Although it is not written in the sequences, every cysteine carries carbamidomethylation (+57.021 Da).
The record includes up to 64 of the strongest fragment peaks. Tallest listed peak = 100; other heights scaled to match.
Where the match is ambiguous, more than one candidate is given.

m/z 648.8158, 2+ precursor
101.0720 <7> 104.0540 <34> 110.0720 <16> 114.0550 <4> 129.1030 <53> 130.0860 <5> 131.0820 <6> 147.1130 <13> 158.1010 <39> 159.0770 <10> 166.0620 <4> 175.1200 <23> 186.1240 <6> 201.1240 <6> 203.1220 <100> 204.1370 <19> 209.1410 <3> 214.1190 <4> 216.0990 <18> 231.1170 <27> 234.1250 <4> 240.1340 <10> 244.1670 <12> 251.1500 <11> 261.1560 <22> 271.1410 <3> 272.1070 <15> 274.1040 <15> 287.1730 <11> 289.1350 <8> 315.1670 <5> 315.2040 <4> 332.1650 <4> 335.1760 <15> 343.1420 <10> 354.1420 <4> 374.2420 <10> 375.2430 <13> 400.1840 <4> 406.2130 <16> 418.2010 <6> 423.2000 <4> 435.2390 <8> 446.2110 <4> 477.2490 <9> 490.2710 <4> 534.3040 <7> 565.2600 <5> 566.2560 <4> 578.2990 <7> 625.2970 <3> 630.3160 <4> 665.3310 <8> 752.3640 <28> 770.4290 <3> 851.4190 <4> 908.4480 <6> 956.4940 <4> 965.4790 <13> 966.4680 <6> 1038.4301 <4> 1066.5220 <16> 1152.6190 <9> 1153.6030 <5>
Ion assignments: [(104.0540, "M immonium"), (129.1030, "y1-H2O"), (130.0860, "y1-NH3"), (131.0820, "internal-TG-CO"), (147.1130, "y1"), (159.0770, "internal-TG"), (186.1240, "y2-H2O"), (201.1240, "internal-VT"), (203.1220, "a2"), (204.1370, "y2"), (214.1190, "internal-GGV"), (216.0990, "internal-TGG"), (231.1170, "b2"), (315.1670, "internal-VTGG"), (332.1650, "b3"), (335.1760, "y3"), (406.2130, "y4"), (446.2110, "b5"), (477.2490, "y5"), (578.2990, "y6"), (665.3310, "y7"), (752.3640, "y8"), (908.4480, "y10"), (965.4790, "y11"), (1066.5220, "y12")]
Match: MVTGGVSSTAAMGK
Probability: 99%
Modified residues: none
Theoretical neutral mass: 1295.6214 Da
Mass error: -3.3 ppm
Share of listed intensity explained: 57%
Species: Neurospora crassa
Order taken from the database: M1-V2

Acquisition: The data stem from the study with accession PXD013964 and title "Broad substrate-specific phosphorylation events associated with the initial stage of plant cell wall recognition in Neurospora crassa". Organism of origin: Neurospora crassa. Mycelia lysed, reduced, alkylated, trypsin digested, C18 desalted; 200 µg peptides enriched for phosphopeptides by Fe3+-NTA IMAC; label-free LC-MS/MS on Q Exactive (HF) for global and phospho-proteome. Recorded for this sample: strain: FGSC 2489; genotype: wild type; medium: Vogel's salts, pre-grown on 2% sucrose; treatment: cellobiose; dose: 0.5%; time: 2 minute. The protein sample was treated with trypsin for digestion.